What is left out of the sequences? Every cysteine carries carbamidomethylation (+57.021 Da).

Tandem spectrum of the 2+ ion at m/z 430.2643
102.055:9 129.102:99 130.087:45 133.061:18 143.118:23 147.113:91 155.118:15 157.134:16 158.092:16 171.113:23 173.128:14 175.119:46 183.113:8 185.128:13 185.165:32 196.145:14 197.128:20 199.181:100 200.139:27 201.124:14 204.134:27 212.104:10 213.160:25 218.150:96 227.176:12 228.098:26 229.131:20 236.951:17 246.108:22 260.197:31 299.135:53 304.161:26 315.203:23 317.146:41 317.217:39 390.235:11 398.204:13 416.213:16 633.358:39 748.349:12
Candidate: IISGTAVAK
Confidence in the match: high, 98%
Other possibilities: n/a
Modifications: none
Formula: C38H70N10O12
Matched intensity: 54%
Observed mass: 858.514 Da
Residues whose order the peaks leave open: S3-A6
Fragment ions: y1-H2O (129.102), y1-NH3 (130.087), y1 (147.113), a2 (199.181), y2-H2O (200.139), y2-NH3 (201.124), y2 (218.150), b2 (227.176), int. SGT-H2O (228.098), int. SGT (246.108), int. SGTA (317.146), y3 (317.217), y7 (633.358)

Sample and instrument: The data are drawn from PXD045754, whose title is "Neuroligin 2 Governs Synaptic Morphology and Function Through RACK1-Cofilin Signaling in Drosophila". Taxonomy: Drosophila melanogaster. The sample: extract: affinity pull-down. Protein digestion was performed with trypsin. Precursors were fragmented using HCD; instrument: Q Exactive.